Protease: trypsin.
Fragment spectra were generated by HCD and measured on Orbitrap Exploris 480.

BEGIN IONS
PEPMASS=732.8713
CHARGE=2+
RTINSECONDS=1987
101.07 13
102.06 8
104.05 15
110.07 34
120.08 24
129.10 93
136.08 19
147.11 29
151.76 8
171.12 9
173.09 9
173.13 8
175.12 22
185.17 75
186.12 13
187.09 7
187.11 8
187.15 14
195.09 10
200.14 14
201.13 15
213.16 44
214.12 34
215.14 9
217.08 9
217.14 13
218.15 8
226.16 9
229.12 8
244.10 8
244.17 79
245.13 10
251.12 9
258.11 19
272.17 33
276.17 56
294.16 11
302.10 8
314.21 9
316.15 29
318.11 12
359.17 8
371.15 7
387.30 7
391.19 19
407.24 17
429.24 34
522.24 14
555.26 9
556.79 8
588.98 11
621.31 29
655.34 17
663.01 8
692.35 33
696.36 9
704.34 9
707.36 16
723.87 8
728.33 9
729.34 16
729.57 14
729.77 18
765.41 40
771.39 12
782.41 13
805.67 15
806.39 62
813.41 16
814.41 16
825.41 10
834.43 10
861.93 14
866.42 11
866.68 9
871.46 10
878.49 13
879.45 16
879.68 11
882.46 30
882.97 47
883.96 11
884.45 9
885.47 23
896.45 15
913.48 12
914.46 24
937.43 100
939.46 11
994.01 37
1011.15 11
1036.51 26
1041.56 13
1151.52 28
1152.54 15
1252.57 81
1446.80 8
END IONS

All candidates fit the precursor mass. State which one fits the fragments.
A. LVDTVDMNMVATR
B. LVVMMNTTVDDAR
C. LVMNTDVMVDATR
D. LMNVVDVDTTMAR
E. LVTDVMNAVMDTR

E, that is, LVTDVMNAVMDTR.

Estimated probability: 99%
Peak assignments: M immonium 104.05; y1 175.12; a2 185.17; b2 213.16; y2 276.17; b3 314.21; internal-VTD 316.15; y3 391.19; b4 429.24; y4 522.24; y5 621.31; y6 692.35; p-H2O^2 723.87; y7 806.39; y8 937.43; y9 1036.51; y10 1151.52; y11 1252.57